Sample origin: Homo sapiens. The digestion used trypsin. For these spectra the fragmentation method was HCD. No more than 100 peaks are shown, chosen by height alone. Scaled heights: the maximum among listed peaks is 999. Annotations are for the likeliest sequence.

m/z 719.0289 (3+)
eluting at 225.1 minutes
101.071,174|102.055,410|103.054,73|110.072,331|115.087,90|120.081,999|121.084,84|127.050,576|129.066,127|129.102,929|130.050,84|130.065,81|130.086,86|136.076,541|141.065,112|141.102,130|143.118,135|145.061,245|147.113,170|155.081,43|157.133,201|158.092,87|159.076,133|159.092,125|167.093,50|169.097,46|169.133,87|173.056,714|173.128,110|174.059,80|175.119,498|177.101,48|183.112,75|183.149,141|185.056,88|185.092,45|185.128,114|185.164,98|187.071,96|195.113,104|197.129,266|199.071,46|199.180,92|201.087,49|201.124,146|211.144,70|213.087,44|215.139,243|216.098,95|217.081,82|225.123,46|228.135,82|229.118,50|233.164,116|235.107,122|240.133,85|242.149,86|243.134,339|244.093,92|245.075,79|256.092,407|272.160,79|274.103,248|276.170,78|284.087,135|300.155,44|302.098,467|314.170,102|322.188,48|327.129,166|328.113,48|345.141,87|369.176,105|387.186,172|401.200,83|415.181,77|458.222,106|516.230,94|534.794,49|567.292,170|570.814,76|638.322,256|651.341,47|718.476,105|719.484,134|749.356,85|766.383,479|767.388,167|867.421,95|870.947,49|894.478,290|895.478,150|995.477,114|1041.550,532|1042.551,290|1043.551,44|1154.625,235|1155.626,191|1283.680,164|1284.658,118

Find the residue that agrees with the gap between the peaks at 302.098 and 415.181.
Gap: 113.083 | Match: leucine or isoleucine (L/I) | Residue mass: 113.084

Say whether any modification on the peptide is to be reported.
The answer is no.

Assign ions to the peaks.
imm(Q) (101.071) | imm(E) (102.055) | imm(F) (120.081) | imm(F) isotope (121.084) | a2 (145.061) | y1-NH3 (158.092) | b2 (173.056) | b2 isotope (174.059) | y1 (175.119) | internal-SAL (272.160) | a3 (274.103) | b3-H2O (284.087) | internal-LAD (300.155) | b3 (302.098) | internal-ELA (314.170) | internal-ADSA (345.141) | a4 (387.186) | internal-SALE (401.200) | b4 (415.181) | y5 (567.292) | y6 (638.322) | y7-NH3 (749.356) | y7 (766.383) | y7 isotope (767.388) | y16++ (870.947) | y8 (894.478) | y8 isotope (895.478) | y9 (1041.550) | y9 isotope (1042.551) | y9 2nd isotope (1043.551) | y10 (1154.625) | y10 isotope (1155.626) | y11 (1283.680)

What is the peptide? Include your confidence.
1) GDELADSALEIFKQASAFSR (confidence 99%)